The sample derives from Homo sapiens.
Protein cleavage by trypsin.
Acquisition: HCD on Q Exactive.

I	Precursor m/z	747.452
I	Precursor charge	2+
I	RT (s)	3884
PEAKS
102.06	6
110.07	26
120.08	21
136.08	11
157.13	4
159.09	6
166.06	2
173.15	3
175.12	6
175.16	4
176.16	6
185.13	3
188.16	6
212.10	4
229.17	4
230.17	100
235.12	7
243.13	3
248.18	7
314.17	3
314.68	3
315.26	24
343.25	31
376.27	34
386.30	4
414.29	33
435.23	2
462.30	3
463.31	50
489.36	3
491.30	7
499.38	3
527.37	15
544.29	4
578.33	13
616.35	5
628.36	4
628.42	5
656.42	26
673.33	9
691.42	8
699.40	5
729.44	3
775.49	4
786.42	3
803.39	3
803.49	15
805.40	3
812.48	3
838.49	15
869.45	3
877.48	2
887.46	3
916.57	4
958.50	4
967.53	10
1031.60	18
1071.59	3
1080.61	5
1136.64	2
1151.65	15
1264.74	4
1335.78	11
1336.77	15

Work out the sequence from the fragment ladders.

The precursor's neutral mass is 1492.889 Da, given m/z 747.452 and charge 2+.

y-ion ladder, read starting at the C-terminus, from H2O plus a proton (19.018):
y1 376.27: +357.25 = K(+229.16)
y2 463.31: +87.04 = S
y3 578.33: +115.02 = D
y4 691.42: +113.09 = L/I
y5 838.49: +147.07 = F
y6 967.53: +129.04 = E
y7 1080.61: +113.08 = L/I
y8 1151.65: +71.04 = A
What is left from the last y ion to MH+: 342.25 = L/I with the terminal +229.16

Starting from a proton (1.007), the b series reads from the N-terminus:
b1 343.25: +342.24 = L/I with the terminal +229.16
b2 414.29: +71.04 = A
b3 527.37: +113.08 = L/I
b4 656.42: +129.05 = E
b5 803.49: +147.07 = F
b6 916.57: +113.08 = L/I
b7 1031.60: +115.03 = D
The whole peptide (MH+ - H2O) lies 444.29 above the last b ion, matching perhaps K(+229.16) + S (order unknown)

Peptide match (+229.16)-IALEFLDSK(+229.16); calc. mass 1492.891 Da. Note that the steps do not separate L from I.

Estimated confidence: very high, 99%
Ions assigned: 102.06 is E immonium | 120.08 is F immonium | 157.13 is internal AL-CO | 185.13 is internal AL | 230.17 is cleaved tag | 243.13 is internal LE | 314.17 is internal ALE | 315.26 is a1 | 343.25 is b1 | 376.27 is y1 | 386.30 is a2 | 414.29 is b2 | 463.31 is y2 | 499.38 is a3 | 527.37 is b3 | 578.33 is y3 | 628.42 is a4 | 656.42 is b4 | 691.42 is y4 | 775.49 is a5 | 803.49 is b5 | 838.49 is y5 | 916.57 is b6 | 967.53 is y6 | 1031.60 is b7 | 1080.61 is y7 | 1151.65 is y8